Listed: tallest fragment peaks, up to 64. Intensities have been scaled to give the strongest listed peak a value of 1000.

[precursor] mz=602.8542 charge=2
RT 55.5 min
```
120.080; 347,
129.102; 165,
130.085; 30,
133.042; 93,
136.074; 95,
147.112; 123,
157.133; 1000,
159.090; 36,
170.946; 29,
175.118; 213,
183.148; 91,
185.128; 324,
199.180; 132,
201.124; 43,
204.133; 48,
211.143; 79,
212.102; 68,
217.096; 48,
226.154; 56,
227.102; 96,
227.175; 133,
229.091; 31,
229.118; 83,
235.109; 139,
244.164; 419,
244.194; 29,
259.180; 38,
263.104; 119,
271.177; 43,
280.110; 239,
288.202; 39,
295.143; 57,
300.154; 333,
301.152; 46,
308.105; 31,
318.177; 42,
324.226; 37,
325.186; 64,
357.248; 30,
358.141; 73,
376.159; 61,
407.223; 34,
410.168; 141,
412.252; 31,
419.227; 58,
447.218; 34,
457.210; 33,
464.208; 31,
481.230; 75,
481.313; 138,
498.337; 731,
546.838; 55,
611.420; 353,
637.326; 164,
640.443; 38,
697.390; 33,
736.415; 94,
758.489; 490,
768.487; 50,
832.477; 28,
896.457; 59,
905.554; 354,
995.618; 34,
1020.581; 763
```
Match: AIDFFIPILR
P(correct): 99%
PTMs: none; Chemical formula: C60H93N13O13; Backbone bonds with an ion: 7 of 9; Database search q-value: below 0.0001
Matched peaks: 175.118 is y1, 288.202 is y2, 498.337 is y4, 611.420 is y5, 758.489 is y6, 905.554 is y7, 1020.581 is y8, 185.128 is b2, 300.154 is b3, 447.218 is b4, 271.177 is y2-NH3, 481.313 is y4-NH3, 157.133 is a2, 419.227 is a4, 183.148 is IP-CO internal, 199.180 is IL-CO internal, 201.124 is ID-CO internal, 211.143 is IP internal, 227.175 is IL internal, 229.118 is ID internal, 295.143 is FF internal, 324.226 is IPI internal, 410.168 is DFF internal, 120.080 is Imm-F

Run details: Peptides were generated by digestion with trypsin. These are HCD spectra acquired on Orbitrap Exploris 480.